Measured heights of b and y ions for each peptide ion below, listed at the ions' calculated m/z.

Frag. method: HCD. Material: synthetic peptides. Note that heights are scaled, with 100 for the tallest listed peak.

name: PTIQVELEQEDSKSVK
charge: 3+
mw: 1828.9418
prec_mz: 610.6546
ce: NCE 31
mass_to_charge: [147.113, 199.108, 246.181, 274.674, 312.192, 333.213, 440.250, 460.738, 461.308, 525.259, 539.319, 548.340, 581.801, 646.322, 663.367, 668.361, 695.857, 759.886, 781.445, 792.410, 816.428, 866.952, 910.488, 920.468, 1049.511, 1162.595, 1291.638, 1390.706]
rel: [48.5, 51.6, 6.2, 6.9, 11.8, 33.3, 78.3, 16.2, 4.6, 7.3, 56.4, 30.7, 19.2, 18.3, 59.9, 100.0, 38.9, 45.0, 39.1, 85.4, 60.4, 47.8, 26.5, 92.4, 41.1, 33.1, 16.8, 12.5]
label: ["y1", "b2", "y2", "y5++", "b3", "y3", "b4", "y8++", "y4", "y9++", "b5", "y5", "y10++", "y11++", "y6", "b6", "y12++", "y13++", "b7", "y7", "y14++", "y15++", "b8", "y8", "y9", "y10", "y11", "y12"]

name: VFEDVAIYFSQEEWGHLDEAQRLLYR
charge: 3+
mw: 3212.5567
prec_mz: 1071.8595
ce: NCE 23
mass_to_charge: [175.119, 247.144, 376.187, 491.214, 590.282, 661.319, 735.894, 774.403, 937.467, 1065.522, 1139.056, 1220.588, 1277.130, 1312.648]
rel: [24.9, 41.5, 19.1, 44.7, 31.7, 53.0, 11.7, 46.1, 21.0, 32.0, 56.9, 100.0, 55.5, 60.6]
label: ["y1", "b2", "b3", "b4", "b5", "b6", "y12++", "b7", "b8", "y17++", "y18++", "y19++", "y20++", "y21++"]

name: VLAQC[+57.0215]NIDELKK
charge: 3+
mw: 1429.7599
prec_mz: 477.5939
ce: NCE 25
mass_to_charge: [147.113, 194.650, 213.160, 259.171, 275.208, 284.197, 316.684, 373.226, 388.292, 412.255, 430.248, 510.263, 517.334, 572.286, 574.292, 609.811, 632.361, 666.353, 686.329, 745.445, 799.413, 859.488, 914.440, 1019.519, 1147.578]
rel: [2.3, 0.1, 14.4, 0.2, 1.7, 0.9, 0.5, 0.4, 1.3, 0.6, 0.3, 5.6, 2.5, 0.5, 7.7, 100.0, 7.3, 32.8, 1.6, 1.5, 0.1, 2.1, 0.1, 6.1, 0.3]
label: ["y1", "y3++", "b2", "y4++", "y2", "b3", "y5++", "y6++", "y3", "b4", "y7++", "y8++", "y4", "b5", "y9++", "y10++", "y5", "y11++", "b6", "y6", "b7", "y7", "b8", "y8", "y9"]

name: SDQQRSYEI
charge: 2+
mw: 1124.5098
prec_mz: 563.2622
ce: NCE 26
mass_to_charge: [132.102, 203.066, 261.145, 331.125, 351.662, 433.194, 459.183, 462.233, 497.715, 511.240, 615.284, 667.341, 702.317, 795.400, 865.380, 923.458, 994.422]
rel: [46.0, 25.9, 15.5, 9.0, 3.8, 11.5, 5.6, 19.1, 47.0, 3.9, 18.6, 17.3, 19.5, 24.7, 90.8, 20.3, 100.0]
label: ["y1", "b2", "y2", "b3", "b6++", "b7++", "b4", "y7++", "b8++", "y4", "b5", "y5", "b6", "y6", "b7", "y7", "b8"]

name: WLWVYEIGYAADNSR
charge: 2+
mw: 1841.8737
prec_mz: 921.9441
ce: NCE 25
mass_to_charge: [175.119, 262.151, 300.171, 376.194, 486.250, 491.221, 562.258, 585.318, 629.789, 633.295, 679.323, 748.382, 772.362, 796.358, 828.904, 853.380, 877.424, 966.464, 990.508, 1047.530, 1095.506, 1210.593, 1258.570, 1281.630, 1357.638, 1543.718]
rel: [1.0, 2.3, 34.8, 6.3, 44.6, 11.3, 14.3, 24.5, 2.9, 22.6, 0.8, 11.2, 17.9, 25.1, 0.7, 100.0, 17.8, 40.4, 14.7, 5.3, 34.6, 3.2, 68.2, 1.9, 25.7, 14.4]
label: ["y1", "y2", "b2", "y3", "b3", "y4", "y5", "b4", "y11++", "y6", "y12++", "b5", "y13++", "y7", "y14++", "y8", "b6", "y9", "b7", "b8", "y10", "b9", "y11", "b10", "y12", "y13"]